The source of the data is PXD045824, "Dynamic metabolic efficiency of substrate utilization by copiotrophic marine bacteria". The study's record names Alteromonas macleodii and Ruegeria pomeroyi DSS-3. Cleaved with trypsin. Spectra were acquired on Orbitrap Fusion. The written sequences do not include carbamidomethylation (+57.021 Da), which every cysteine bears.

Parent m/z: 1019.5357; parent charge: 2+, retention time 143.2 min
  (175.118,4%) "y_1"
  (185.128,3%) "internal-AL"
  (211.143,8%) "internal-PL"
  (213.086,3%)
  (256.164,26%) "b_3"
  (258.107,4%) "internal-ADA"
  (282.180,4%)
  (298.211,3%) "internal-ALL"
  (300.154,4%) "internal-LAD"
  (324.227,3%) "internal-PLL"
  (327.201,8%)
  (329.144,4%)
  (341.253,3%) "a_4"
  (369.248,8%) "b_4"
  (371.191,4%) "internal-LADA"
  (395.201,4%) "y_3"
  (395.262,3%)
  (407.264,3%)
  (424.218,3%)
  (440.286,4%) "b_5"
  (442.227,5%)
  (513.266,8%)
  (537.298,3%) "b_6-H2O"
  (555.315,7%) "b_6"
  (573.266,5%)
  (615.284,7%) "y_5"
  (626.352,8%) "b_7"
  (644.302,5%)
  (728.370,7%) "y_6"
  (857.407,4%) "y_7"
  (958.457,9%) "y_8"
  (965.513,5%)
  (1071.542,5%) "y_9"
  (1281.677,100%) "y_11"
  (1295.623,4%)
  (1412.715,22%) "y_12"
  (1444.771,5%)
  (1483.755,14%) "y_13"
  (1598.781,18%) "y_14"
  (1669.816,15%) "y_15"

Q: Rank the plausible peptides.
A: AALLADAMPLLTELGYYGR (very high, 99%)

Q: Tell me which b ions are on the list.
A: b3, b4, b5, b6 and b7.

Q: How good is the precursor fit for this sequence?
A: The computed m/z is 1019.5375; the error is therefore -1.8 ppm.

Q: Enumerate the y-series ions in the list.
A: y1, y3, y5, y6, y7, y8, y9, y11, y12, y13, y14 and y15.